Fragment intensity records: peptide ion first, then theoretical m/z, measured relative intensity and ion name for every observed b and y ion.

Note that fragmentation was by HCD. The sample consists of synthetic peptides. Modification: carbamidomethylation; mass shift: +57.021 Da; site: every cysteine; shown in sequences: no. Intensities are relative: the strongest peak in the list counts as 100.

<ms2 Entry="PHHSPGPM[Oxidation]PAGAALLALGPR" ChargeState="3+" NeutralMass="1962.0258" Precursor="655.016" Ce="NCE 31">
<mz_array>175.119 235.119 307.146 329.193 355.672 372.178 429.190 442.277 459.210 477.716 513.235 513.314 541.745 553.838 577.264 612.783 613.284 626.398 669.325 675.882 725.867 739.482 752.919 761.385 810.520 857.372 881.557 938.578 1009.615 1106.668</mz_array>
<intensity_array>13 30 7 22 45 15 100 16 22 18 31 36 24 40 23 28 44 45 18 6 5 33 9 7 38 32 12 93 19 95</intensity_array>
<ion>"y1" "b2" "b6(2+)" "y3" "b7(2+)" "b3" "b8(2+)" "y4" "b4" "b9(2+)" "b10(2+)" "y5" "b11(2+)" "y12(2+)" "b12(2+)" "b13(2+)" "b6" "y6" "b14(2+)" "y14(2+)" "b15(2+)" "y7" "y16(2+)" "b16(2+)" "y8" "b8" "y9" "y10" "y11" "y12"</ion>
</ms2>

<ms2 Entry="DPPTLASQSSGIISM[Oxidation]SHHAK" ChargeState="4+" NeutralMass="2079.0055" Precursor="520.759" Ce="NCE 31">
<mz_array>104.051 147.113 213.087 218.150 355.209 407.187 411.187 463.729 520.271 524.271 548.782 579.300 592.298 595.309 635.814 682.341 699.843 726.335 743.359 810.399 813.367 926.451</mz_array>
<intensity_array>1 19 8 5 4 1 2 15 100 7 10 5 13 22 19 9 2 4 4 2 17 10</intensity_array>
<ion>"imm M" "y1" "b2" "y2" "y3" "y7(2+)" "b4" "y8(2+)" "y9(2+)" "b5" "y10(2+)" "y5" "y11(2+)" "b6" "y12(2+)" "b7" "y13(2+)" "y6" "y14(2+)" "b8" "y7" "y8"</ion>
</ms2>

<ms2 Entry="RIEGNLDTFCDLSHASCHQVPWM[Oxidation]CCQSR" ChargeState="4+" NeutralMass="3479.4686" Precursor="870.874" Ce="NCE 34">
<mz_array>175.119 262.151 399.235 450.233 570.299 570.723 705.311 710.271 747.997 798.410 829.883 857.306 865.402 899.458 908.918 980.395 988.933 1046.526 1057.463 1121.492 1140.438 1321.584 1521.700</mz_array>
<intensity_array>49 12 22 20 63 74 27 39 46 99 16 30 29 57 22 38 33 33 27 21 100 42 16</intensity_array>
<ion>"y1" "y2" "b3" "b8(2+)" "b5" "y8(2+)" "b18(3+)" "y5" "b19(3+)" "b7" "b14(2+)" "y6" "b15(2+)" "b8" "b16(2+)" "y15(2+)" "b17(2+)" "b9" "b18(2+)" "b19(2+)" "y8" "b11" "b13"</ion>
</ms2>

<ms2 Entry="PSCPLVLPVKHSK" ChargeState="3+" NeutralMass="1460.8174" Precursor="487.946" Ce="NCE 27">
<mz_array>147.113 185.092 234.145 345.123 348.214 371.204 404.756 442.175 454.290 499.299 510.832 555.260 559.358 598.367 614.847 639.374 654.328 658.363 682.890 695.420 767.412 808.504 907.572 1020.656 1117.709</mz_array>
<intensity_array>4 6 4 12 49 8 11 4 1 7 2 34 29 7 1 16 63 2 21 100 9 14 5 1 3</intensity_array>
<ion>"y1" "b2" "y2" "b3" "y6(2+)" "y3" "y7(2+)" "b4" "y8(2+)" "y4" "y9(2+)" "b5" "y10(2+)" "y5" "b11(2+)" "y11(2+)" "b6" "b12(2+)" "y12(2+)" "y6" "b7" "y7" "y8" "y9" "y10"</ion>
</ms2>

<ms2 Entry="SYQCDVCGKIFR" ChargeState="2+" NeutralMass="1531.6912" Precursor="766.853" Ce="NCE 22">
<mz_array>175.119 251.103 322.187 379.161 435.271 539.192 577.776 620.388 641.805 654.219 723.337 753.287 780.419 879.487 994.514 1098.434 1154.545 1211.518 1282.603 1358.587</mz_array>
<intensity_array>14 14 20 16 23 5 21 14 100 17 19 9 38 27 30 10 58 11 11 9</intensity_array>
<ion>"y1" "b2" "y2" "b3" "y3" "b4" "y9(2+)" "y5" "y10(2+)" "b5" "y11(2+)" "b6" "y6" "y7" "y8" "b9" "y9" "b10" "y10" "b11"</ion>
</ms2>

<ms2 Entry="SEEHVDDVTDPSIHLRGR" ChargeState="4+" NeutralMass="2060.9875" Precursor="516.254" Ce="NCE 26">
<mz_array>130.085 175.119 217.082 232.140 280.172 312.523 319.696 346.124 349.143 350.865 376.238 384.548 406.656 417.570 419.754 456.191 468.280 483.183 501.326 506.715 525.794 564.228 572.964 576.318 582.252 615.978 625.852 638.385 658.992 683.365 697.279 740.879 790.413 812.306 911.374 1012.422 1127.449</mz_array>
<intensity_array>1 1 6 1 1 16 1 1 1 2 1 2 5 1 3 3 100 2 1 4 25 1 1 39 2 4 2 1 2 1 2 1 1 22 12 1 2</intensity_array>
<ion>"y3(3+)" "y1" "b2" "y2" "y7(3+)" "y8(3+)" "y5(2+)" "b3" "b6(2+)" "y9(3+)" "y6(2+)" "y10(3+)" "b7(2+)" "y11(3+)" "y7(2+)" "b8(2+)" "y8(2+)" "b4" "y4" "b9(2+)" "y9(2+)" "b10(2+)" "y15(3+)" "y10(2+)" "b5" "y16(3+)" "y11(2+)" "y5" "y17(3+)" "y12(2+)" "b6" "y13(2+)" "y14(2+)" "b7" "b8" "b9" "b10"</ion>
</ms2>

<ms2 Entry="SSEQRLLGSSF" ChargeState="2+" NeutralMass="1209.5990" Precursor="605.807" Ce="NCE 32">
<mz_array>166.086 175.071 253.118 294.640 340.150 351.182 397.172 407.725 432.173 436.235 479.751 510.256 588.274 623.340 701.358 779.441 814.442 871.463 907.500 958.495 1036.542 1045.527 1123.574</mz_array>
<intensity_array>100 26 91 3 4 4 5 2 2 2 2 6 37 3 41 16 84 54 23 54 24 34 3</intensity_array>
<ion>"y1" "b2" "y2" "b5(2+)" "y3" "b6(2+)" "y4" "b7(2+)" "b4" "b8(2+)" "b9(2+)" "y5" "b5" "y6" "b6" "y7" "b7" "b8" "y8" "b9" "y9" "b10" "y10"</ion>
</ms2>

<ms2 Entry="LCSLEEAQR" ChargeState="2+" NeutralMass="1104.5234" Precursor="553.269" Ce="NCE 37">
<mz_array>175.119 252.132 274.122 303.178 361.154 373.196 374.215 416.712 496.727 503.257 632.300 745.384 832.416 992.447</mz_array>
<intensity_array>20 7 20 5 9 1 23 1 1 31 39 28 100 19</intensity_array>
<ion>"y1" "y4(2+)" "b2" "y2" "b3" "y6(2+)" "y3" "y7(2+)" "y8(2+)" "y4" "y5" "y6" "y7" "y8"</ion>
</ms2>

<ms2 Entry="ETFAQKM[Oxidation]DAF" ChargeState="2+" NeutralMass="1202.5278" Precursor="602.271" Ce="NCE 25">
<mz_array>166.086 231.098 237.123 314.144 352.150 378.166 378.173 413.692 449.203 484.213 487.226 499.186 519.732 537.750 577.262 627.281 705.357 755.339 826.376 852.392 967.419 973.445 1038.456 1074.492</mz_array>
<intensity_array>100 36 24 13 3 20 20 11 12 39 38 6 31 4 9 56 3 49 73 5 25 56 43 2</intensity_array>
<ion>"y1" "b2" "y2" "y5(2+)" "y3" "b3" "y6(2+)" "y7(2+)" "b4" "b8(2+)" "y8(2+)" "y4" "b9(2+)" "y9(2+)" "b5" "y5" "b6" "y6" "y7" "b7" "b8" "y8" "b9" "y9"</ion>
</ms2>